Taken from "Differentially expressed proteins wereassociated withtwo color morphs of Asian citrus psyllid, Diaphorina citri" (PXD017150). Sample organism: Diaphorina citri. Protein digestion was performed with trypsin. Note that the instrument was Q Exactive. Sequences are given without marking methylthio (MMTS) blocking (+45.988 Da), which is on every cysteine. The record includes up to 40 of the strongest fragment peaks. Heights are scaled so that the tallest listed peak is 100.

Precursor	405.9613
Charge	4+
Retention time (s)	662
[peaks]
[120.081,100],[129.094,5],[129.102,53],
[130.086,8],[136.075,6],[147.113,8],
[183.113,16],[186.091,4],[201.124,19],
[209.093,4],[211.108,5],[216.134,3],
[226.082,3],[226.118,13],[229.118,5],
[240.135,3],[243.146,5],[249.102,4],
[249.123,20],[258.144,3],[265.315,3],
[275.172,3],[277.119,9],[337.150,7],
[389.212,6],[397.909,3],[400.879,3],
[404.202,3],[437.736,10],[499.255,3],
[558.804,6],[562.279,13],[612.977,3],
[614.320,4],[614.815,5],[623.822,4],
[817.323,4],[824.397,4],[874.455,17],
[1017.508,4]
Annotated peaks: y1 +K 147.113, y2 +Q 275.172, y5 +GET 562.279, y7^2+ +SK 389.212, y8^2+ +P 437.736, y10^2+ +NK 558.804, b2 +FE 277.119, y1-H2O 129.102, y1-NH3 130.086, y2-NH3 258.144, y11-H2O^2+ 614.320, y11-NH3^2+ 614.815, a2 249.123, EV-CO internal 201.124, EV-H2O internal 211.108, SK internal 216.134, EV internal 229.118, NK internal 243.146, PSKGE internal 499.255, imm. F 120.081
Proposed sequence: FEVENKPSKGETQK
Probability: 0.99
Also possible: none
Chemical formula: C70H113N19O25
Calculated monoisotopic mass: 1619.8155 Da
Share of listed intensity explained: 72%
Observed mass: 1619.816 Da
Residues whose order the peaks leave open: F1-E2, V3-E4, N5-K6, S8-K9, G10-T12